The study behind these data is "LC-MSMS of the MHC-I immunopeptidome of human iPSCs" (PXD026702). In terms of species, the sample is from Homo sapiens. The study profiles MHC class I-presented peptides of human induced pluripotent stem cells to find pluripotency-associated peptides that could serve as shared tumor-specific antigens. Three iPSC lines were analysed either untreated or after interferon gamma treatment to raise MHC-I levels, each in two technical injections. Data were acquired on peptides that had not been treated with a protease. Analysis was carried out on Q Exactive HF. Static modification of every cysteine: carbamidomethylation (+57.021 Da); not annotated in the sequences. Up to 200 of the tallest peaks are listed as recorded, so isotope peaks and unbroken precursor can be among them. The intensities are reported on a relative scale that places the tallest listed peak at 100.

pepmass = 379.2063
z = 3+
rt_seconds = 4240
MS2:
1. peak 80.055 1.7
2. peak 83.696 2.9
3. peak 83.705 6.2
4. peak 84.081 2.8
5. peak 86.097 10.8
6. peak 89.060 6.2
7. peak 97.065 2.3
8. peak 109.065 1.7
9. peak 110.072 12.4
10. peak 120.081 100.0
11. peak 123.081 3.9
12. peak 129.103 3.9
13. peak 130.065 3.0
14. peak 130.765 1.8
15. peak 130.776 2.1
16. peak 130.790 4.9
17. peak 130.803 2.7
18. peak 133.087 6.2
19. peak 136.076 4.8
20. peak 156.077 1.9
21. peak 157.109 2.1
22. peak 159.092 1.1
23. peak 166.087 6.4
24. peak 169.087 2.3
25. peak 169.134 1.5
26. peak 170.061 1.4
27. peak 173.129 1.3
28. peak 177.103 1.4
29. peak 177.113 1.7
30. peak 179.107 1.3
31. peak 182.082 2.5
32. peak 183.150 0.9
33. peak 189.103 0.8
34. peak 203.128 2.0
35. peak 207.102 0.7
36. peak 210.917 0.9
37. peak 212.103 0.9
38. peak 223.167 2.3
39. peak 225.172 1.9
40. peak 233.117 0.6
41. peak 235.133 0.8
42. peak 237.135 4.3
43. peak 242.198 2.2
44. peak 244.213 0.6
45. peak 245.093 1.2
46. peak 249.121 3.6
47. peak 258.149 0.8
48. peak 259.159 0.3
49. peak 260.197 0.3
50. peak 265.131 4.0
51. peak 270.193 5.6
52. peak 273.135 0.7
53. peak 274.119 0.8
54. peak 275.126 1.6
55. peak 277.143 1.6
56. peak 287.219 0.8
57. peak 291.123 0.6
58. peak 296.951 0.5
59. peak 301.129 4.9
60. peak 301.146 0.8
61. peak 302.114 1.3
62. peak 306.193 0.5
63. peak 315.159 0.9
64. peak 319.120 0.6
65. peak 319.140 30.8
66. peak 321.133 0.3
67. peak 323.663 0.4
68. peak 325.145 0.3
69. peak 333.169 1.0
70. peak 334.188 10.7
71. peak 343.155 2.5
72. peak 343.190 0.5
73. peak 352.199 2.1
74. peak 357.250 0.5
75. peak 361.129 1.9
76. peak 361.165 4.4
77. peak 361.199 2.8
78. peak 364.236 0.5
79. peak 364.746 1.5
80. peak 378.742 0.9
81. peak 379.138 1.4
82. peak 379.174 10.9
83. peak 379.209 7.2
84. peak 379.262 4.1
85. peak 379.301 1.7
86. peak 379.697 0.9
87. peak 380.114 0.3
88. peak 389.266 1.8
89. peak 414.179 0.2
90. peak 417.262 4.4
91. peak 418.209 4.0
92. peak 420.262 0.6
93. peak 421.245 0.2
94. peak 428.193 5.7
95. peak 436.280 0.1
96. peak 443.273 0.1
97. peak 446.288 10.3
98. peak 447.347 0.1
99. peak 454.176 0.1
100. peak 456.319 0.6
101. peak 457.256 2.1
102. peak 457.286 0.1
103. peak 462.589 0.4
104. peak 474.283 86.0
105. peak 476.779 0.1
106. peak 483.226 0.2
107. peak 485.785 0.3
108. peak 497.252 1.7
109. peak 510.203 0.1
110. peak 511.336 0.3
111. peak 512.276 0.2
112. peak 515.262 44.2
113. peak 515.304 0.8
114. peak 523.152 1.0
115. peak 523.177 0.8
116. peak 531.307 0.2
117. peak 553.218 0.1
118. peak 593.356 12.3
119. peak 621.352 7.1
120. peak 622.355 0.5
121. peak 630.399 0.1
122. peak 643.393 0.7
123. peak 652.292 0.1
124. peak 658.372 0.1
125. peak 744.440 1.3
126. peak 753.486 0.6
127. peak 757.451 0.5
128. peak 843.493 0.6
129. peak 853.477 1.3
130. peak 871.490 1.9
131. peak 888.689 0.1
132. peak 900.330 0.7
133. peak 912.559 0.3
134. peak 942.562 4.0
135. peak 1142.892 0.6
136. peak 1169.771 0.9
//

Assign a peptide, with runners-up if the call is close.
RIFGFPVHY (confidence 0.99)

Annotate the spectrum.
86.097 imm. L/I, 110.072 imm. H, 120.081 imm. F, 136.076 imm. Y, 182.082 y1, 237.135 int. VH, 242.198 a2, 270.193 b2, 301.129 y2-H2O, 319.140 y2, 334.188 int. PVH, 379.209 parent³⁺, 389.266 a3, 417.262 b3, 418.209 y3, 446.288 a4, 457.256 b4-NH3, 474.283 b4, 497.252 y4-H2O, 515.262 y4, 593.356 a5, 621.352 b5, 622.355 b5 M+1

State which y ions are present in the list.
y1, y2, y3 and y4.

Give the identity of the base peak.
That peak, m/z 120.081, is imm. F: the immonium ion of phenylalanine.

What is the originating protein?
DNA (cytosine-5)-methyltransferase 3B (DNMT3B, Q9UBC3), residues 807 to 815.